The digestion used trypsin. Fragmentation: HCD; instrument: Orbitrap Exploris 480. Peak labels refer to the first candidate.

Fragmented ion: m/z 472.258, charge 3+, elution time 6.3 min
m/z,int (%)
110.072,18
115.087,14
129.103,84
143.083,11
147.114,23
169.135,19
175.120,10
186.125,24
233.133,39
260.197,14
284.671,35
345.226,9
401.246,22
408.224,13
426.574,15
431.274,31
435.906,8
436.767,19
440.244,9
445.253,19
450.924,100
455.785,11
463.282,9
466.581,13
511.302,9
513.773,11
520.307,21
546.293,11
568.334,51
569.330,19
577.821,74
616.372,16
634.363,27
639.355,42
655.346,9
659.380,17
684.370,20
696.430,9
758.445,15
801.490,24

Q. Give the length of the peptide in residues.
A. 12 amino acid residues.

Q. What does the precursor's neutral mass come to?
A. It is 1413.752 Da, since (m/z − 1.00728) × 3 gives that value.

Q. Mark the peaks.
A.
imm H: 110.072
y1-H2O: 129.103
y1: 147.114
a2: 233.133
y5^2: 284.671
y4: 431.274
p-CH4SO^3: 450.924
y8^2: 455.785
p-NH3^3: 466.581
y9-H2O^2: 511.302
y9^2: 520.307
y5: 568.334
y10^2: 577.821
y11^2: 634.363
y6: 696.430

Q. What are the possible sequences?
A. M[Oxidation]LDETLKHAGRK (confident)

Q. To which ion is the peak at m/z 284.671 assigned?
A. Assignment for m/z 284.671: y5^2, i.e. the last 5 residues (HAGRK), charge 2+.

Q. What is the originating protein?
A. 50S ribosomal protein L30e-like (DEACI_0787, A0A8S0Y1Z5), residues 1 to 12.

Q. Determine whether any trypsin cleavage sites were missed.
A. No cut occurred after K7 and R11, so the count is 2.